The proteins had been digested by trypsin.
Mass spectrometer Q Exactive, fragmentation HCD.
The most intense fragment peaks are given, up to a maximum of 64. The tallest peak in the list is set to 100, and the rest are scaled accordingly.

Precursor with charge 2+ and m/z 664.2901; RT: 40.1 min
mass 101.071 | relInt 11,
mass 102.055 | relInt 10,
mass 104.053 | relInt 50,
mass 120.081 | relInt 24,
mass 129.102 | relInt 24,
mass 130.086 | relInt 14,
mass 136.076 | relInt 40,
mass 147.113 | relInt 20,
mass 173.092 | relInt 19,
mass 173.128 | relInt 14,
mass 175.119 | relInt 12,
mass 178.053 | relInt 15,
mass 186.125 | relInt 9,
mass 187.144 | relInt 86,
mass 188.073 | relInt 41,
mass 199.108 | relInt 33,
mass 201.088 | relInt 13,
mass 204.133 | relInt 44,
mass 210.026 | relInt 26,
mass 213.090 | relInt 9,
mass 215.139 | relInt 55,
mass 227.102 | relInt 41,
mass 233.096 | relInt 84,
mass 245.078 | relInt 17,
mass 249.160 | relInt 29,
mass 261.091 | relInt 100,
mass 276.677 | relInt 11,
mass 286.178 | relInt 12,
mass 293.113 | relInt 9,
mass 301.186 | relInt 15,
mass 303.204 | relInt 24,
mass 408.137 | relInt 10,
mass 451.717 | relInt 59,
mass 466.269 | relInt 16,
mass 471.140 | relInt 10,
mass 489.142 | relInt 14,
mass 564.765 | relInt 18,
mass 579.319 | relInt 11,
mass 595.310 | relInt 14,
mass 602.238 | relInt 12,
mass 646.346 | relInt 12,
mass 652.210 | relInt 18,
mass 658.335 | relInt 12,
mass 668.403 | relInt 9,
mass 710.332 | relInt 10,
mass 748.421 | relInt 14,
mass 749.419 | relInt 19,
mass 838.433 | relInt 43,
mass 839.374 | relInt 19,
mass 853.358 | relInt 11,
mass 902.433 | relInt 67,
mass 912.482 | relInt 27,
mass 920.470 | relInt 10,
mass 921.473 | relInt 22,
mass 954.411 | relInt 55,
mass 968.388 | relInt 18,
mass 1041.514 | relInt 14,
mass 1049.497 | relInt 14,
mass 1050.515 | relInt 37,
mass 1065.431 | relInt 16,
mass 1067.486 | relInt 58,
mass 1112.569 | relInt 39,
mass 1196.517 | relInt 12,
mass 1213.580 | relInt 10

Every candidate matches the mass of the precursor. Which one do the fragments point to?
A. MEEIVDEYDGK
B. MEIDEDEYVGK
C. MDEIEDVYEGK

MEIDEDEYVGK, candidate B. Matched b and y fragment ions: 5 for A, 11 for B and 6 for C.

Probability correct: 99%
Labelled peaks:
mz,ion
102.055,E immonium
104.053,M immonium
129.102,y1-H2O
130.086,y1-NH3
136.076,Y immonium
147.113,y1
186.125,y2-H2O
204.133,y2
233.096,a2
261.091,b2
286.178,y3-NH3
303.204,y3
408.137,internal-DEY
466.269,y4
595.310,y5
710.332,y6
839.374,y7
954.411,y8
1049.497,y9-H2O
1067.486,y9
1196.517,y10